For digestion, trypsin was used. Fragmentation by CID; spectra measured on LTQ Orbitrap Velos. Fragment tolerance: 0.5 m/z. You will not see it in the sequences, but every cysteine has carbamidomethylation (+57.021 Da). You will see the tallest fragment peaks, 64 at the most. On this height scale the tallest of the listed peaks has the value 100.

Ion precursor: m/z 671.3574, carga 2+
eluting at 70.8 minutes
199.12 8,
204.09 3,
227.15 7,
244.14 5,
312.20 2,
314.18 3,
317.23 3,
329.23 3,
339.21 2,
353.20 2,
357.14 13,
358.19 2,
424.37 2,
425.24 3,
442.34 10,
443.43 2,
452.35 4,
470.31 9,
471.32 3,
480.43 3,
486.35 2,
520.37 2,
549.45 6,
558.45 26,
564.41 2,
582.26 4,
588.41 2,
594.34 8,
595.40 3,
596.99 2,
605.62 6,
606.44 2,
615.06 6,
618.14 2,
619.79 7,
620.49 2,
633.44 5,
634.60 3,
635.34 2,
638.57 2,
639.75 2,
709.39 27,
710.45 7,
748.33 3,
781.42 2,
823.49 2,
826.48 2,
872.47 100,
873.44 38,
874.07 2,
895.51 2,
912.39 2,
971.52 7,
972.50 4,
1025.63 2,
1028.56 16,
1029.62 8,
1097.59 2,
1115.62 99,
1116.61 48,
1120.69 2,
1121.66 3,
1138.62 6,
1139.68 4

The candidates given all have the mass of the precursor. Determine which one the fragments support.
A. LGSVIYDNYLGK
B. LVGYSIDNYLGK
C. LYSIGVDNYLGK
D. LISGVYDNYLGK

It's D: LISGVYDNYLGK. b and y ions matched: 13 for A, 11 for B, 10 for C and 19 for D.

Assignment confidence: 0.99
Assigned peaks:
204.09 → y2
227.15 → b2
314.18 → b3
317.23 → y3
353.20 → b4-H2O
442.34 → a5
452.35 → b5-H2O
470.31 → b5
471.32 → b5 M+1
480.43 → y4
486.35 → y8²⁺
558.45 → y10²⁺
594.34 → y5
595.40 → y5 M+1
633.44 → b6
634.60 → b6 M+1
709.39 → y6
710.45 → y6 M+1
748.33 → b7
872.47 → y7
873.44 → y7 M+1
971.52 → y8
972.50 → y8 M+1
1025.63 → b9
1028.56 → y9
1029.62 → y9 M+1
1097.59 → y10-H2O
1115.62 → y10
1116.61 → y10 M+1
1120.69 → b10-H2O
1121.66 → b10-NH3
1138.62 → b10
1139.68 → b10 M+1